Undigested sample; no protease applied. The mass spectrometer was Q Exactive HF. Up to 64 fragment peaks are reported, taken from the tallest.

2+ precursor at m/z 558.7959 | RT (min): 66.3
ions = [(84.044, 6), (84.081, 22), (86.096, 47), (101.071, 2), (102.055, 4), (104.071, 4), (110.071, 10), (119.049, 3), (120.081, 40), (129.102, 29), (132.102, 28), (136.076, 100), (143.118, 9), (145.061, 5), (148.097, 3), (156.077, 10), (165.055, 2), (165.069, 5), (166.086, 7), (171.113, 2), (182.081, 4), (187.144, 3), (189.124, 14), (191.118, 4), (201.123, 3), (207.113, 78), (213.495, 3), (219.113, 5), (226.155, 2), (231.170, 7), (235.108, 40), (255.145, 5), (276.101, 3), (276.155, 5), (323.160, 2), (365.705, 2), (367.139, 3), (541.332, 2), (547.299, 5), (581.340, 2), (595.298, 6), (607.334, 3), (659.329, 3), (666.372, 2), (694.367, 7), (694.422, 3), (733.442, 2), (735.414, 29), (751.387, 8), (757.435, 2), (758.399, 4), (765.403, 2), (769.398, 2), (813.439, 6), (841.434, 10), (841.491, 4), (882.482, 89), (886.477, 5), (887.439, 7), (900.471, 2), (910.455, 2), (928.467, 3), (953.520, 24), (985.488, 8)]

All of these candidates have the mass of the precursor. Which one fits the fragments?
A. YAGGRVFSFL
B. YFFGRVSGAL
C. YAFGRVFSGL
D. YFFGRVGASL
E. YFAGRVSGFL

C
Matched b and y ions by option: 6 for A, 3 for B, 12 for C, 3 for D and 6 for E.

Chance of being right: 99%
Matched peaks: 132.102 [y1 +L] | 189.124 [y2 +G] | 276.155 [y3 +S] | 735.414 [y7] | 882.482 [y8 +F] | 953.520 [y9 +A] | 235.108 [b2 +YA] | 595.298 [b5 +FGR] | 694.367 [b6 +V] | 841.434 [b7 +F] | 928.467 [b8 +S] | 985.488 [b9 +G] | 171.113 [y2-H2O] | 910.455 [b8-H2O] | 207.113 [a2] | 666.372 [a6] | 813.439 [a7] | 900.471 [a8] | 145.061 [internal SG] | 191.118 [internal AF-CO] | 219.113 [internal AF] | 86.096 [immonium L/I] | 120.081 [immonium F] | 136.076 [immonium Y]